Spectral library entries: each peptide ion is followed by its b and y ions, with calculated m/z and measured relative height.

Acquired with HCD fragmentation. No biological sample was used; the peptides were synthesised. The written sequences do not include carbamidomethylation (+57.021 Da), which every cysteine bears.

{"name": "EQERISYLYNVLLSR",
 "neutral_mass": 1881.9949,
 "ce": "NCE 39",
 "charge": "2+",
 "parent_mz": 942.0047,
 "msms": [[175.119,999,"y1"],[258.108,220,"b2"],[262.151,240,"y2"],[375.235,160,"y3"],[488.319,180,"y4"],[510.261,120,"b8 2+"],[543.252,310,"b4"],[587.388,90,"y5"],[701.430,240,"y6"],[743.368,160,"b6"],[748.933,180,"y12 2+"],[864.494,410,"y7"],[877.483,280,"y14 2+"],[906.432,340,"b7"],[977.578,260,"y8"],[1019.516,519,"b8"],[1182.579,330,"b9"],[1227.673,669,"y10"],[1296.622,430,"b10"],[1340.757,290,"y11"]]}

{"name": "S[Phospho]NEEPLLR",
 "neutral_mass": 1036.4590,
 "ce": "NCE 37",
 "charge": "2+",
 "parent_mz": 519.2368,
 "msms": [[175.119,509,"y1"],[249.674,60,"y4 2+"],[288.203,170,"y2"],[401.287,60,"y3"],[498.340,999,"y4"],[627.382,280,"y5"],[756.425,100,"y6"]]}

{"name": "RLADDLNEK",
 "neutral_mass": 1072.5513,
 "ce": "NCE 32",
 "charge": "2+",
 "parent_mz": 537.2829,
 "msms": [[147.113,290,"y1"],[270.192,20,"b2"],[276.155,210,"y2"],[341.230,40,"b3"],[390.198,110,"y3"],[456.257,250,"b4"],[503.282,200,"y4"],[571.283,999,"b5"],[618.309,100,"y5"],[684.367,470,"b6"],[733.336,20,"y6"],[798.410,599,"b7"],[804.373,30,"y7"],[917.457,30,"y8"],[927.453,400,"b8"]]}

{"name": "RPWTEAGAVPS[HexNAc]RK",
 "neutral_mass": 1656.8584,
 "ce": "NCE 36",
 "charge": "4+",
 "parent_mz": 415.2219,
 "msms": [[147.113,539,"y1"],[254.161,310,"b2"],[399.698,120,"b7 2+"],[541.288,90,"b4"],[670.331,569,"b5"],[741.368,80,"b6"],[798.389,959,"b7"],[869.426,999,"b8"]]}

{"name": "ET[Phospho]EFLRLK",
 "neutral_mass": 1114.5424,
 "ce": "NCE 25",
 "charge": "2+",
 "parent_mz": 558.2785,
 "msms": [[147.113,500,"y1"],[260.197,400,"y2"],[311.064,200,"b2"],[338.729,250,"y5 2+"],[403.250,659,"y6 2+"],[416.298,679,"y3"],[440.106,110,"b3"],[493.757,110,"y7 2+"],[529.382,679,"y4"],[587.175,100,"b4"],[676.450,999,"y5"],[805.493,599,"y6"],[969.444,170,"b7"]]}

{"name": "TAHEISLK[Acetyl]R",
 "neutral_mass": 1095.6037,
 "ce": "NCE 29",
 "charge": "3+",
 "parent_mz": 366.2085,
 "msms": [[173.092,30,"b2"],[175.119,310,"y1"],[220.100,30,"b4 2+"],[229.658,60,"y3 2+"],[273.174,30,"y4 2+"],[310.151,320,"b3"],[345.224,999,"y2"],[439.194,430,"b4"],[458.309,619,"y3"],[462.767,120,"y7 2+"],[498.285,70,"y8 2+"],[545.341,789,"y4"],[552.278,100,"b5"],[639.310,80,"b6"],[658.425,150,"y5"],[787.467,230,"y6"]]}

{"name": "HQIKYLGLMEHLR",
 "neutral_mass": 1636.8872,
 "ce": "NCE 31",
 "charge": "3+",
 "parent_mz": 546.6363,
 "msms": [[175.119,350,"y1"],[213.135,88,"y3 2+"],[254.156,35,"b4 2+"],[266.125,508,"b2"],[277.656,35,"y4 2+"],[288.203,158,"y2"],[335.687,140,"b5 2+"],[343.176,210,"y5 2+"],[379.209,228,"b3"],[392.229,298,"b6 2+"],[399.718,140,"y6 2+"],[420.740,88,"b7 2+"],[425.262,368,"y3"],[428.229,193,"y7 2+"],[477.282,158,"b8 2+"],[484.771,140,"y8 2+"],[507.304,140,"b4"],[542.802,35,"b9 2+"],[554.305,683,"y4"],[566.303,105,"y9 2+"],[607.324,35,"b10 2+"],[630.350,228,"y10 2+"],[670.367,105,"b5"],[675.853,88,"b11 2+"],[685.345,964,"y5"],[686.892,280,"y11 2+"],[732.395,70,"b12 2+"],[750.921,193,"y12 2+"],[783.451,70,"b6"],[798.429,280,"y6"],[840.473,140,"b7"],[855.451,999,"y7"],[953.557,70,"b8"],[968.535,263,"y8"],[1131.598,193,"y9"],[1213.640,18,"b10"],[1259.693,18,"y10"]]}

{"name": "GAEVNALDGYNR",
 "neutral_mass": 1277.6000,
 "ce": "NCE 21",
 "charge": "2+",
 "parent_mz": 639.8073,
 "msms": [[129.066,160,"b2"],[175.119,50,"y1"],[258.108,529,"b3"],[289.162,140,"y2"],[357.177,370,"b4"],[452.225,50,"y3"],[461.723,20,"y8 2+"],[471.220,140,"b5"],[509.247,320,"y4"],[511.257,150,"y9 2+"],[542.257,260,"b6"],[575.778,180,"y10 2+"],[611.297,20,"y11 2+"],[624.274,759,"y5"],[655.341,170,"b7"],[737.358,699,"y6"],[770.368,90,"b8"],[808.395,440,"y7"],[827.389,20,"b9"],[922.438,999,"y8"],[990.453,50,"b10"],[1021.506,250,"y9"],[1104.496,20,"b11"],[1150.549,30,"y10"]]}

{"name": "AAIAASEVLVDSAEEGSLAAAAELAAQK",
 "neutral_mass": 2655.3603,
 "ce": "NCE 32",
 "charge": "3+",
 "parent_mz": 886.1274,
 "msms": [[143.081,120,"b2"],[147.113,350,"y1"],[256.166,340,"b3"],[275.171,150,"y2"],[327.203,400,"b4"],[346.208,529,"y3"],[398.240,270,"b5"],[417.246,500,"y4"],[530.330,200,"y5"],[614.314,290,"b7"],[659.372,300,"y6"],[713.383,559,"b8"],[730.409,739,"y7"],[765.394,90,"y16 2+"],[801.446,689,"y8"],[826.467,509,"b9"],[872.484,889,"y9"],[925.535,330,"b10"],[943.521,999,"y10"],[1040.562,110,"b11"],[1056.605,200,"y11"],[1086.555,80,"y22 2+"],[1127.594,70,"b12"],[1143.637,160,"y12"],[1165.590,90,"y24 2+"],[1198.631,70,"b13"],[1200.658,200,"y13"],[1327.674,90,"b14"],[1329.701,160,"y14"],[1458.743,100,"y15"],[1529.781,120,"y16"]]}